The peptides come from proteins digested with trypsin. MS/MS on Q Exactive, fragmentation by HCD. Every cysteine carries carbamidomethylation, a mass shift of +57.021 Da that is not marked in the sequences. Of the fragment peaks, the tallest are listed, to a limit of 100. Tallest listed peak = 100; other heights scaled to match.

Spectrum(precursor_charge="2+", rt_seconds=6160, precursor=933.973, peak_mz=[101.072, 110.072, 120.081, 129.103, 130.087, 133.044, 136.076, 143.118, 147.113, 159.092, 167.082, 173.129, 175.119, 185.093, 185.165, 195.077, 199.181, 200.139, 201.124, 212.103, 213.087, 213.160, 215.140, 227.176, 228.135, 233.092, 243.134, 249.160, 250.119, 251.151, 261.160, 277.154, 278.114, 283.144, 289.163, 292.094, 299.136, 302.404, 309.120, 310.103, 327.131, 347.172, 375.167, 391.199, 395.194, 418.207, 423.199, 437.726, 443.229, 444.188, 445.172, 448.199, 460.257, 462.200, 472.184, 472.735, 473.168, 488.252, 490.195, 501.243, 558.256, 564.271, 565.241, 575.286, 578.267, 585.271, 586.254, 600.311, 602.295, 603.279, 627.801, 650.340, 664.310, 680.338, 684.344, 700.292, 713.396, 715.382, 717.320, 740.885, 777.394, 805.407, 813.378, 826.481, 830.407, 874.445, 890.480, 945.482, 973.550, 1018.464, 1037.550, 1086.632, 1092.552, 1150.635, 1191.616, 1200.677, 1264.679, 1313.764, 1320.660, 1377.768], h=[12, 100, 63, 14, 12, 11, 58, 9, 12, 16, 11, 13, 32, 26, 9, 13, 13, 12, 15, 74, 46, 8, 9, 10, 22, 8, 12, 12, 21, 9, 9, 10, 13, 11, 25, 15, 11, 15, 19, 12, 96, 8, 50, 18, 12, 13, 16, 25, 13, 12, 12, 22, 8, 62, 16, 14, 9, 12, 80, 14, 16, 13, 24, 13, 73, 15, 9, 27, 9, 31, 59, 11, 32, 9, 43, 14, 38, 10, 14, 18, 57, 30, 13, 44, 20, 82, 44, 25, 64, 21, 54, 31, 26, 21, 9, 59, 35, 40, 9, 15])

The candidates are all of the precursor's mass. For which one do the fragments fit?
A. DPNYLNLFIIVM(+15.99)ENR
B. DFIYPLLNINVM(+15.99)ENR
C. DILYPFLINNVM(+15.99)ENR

It is A, DPNYLNLFIIVM(+15.99)ENR. Matched ions (b and y): 17 for A, 5 for B and 5 for C.

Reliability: 99%
Marked peaks: y1 +R (175.119), y2 +N (289.163), y3 +E (418.207), y4 +M(+15.99) (565.241), y5 +V (664.310), y6 +I (777.394), y7 +I (890.480), y8 +F (1037.550), y9 +L (1150.635), y10 +N (1264.679), y11 +L (1377.768), b2 +DP (213.087), b3 +N (327.131), b4 +Y (490.195), b5 +L (603.279), b6 +N (717.320), b7 +L (830.407), y4-CH4SO (501.243), y5-CH4SO (600.311), y6-CH4SO (713.396), y7-CH4SO (826.481), y8-CH4SO (973.550), y9-CH4SO (1086.632), y10-CH4SO (1200.677), y11-CH4SO (1313.764), b2-H2O (195.077), b3-H2O (309.120), b3-NH3 (310.103), b4-H2O (472.184), b4-NH3 (473.168), b5-H2O (585.271), b5-NH3 (586.254), b6-NH3 (700.292), b7-NH3 (813.378), a2 (185.093), a3 (299.136), a4 (462.200), a5 (575.286), internal PNY (375.167), internal NYL (391.199), internal PNYL (488.252), internal PNYLN (602.295), internal PNYLNL (715.382), imm(F) (120.081), imm(Y) (136.076)
Likely interfering peptide: YFHLNDDLHVLIEVFAPPAEAYAR [z=3] - b3 (448.199), y6 (680.338), y8 (874.445), y9 (945.482), b8 (1018.464), y10 (1092.552), y11 (1191.616), y12 (1320.660)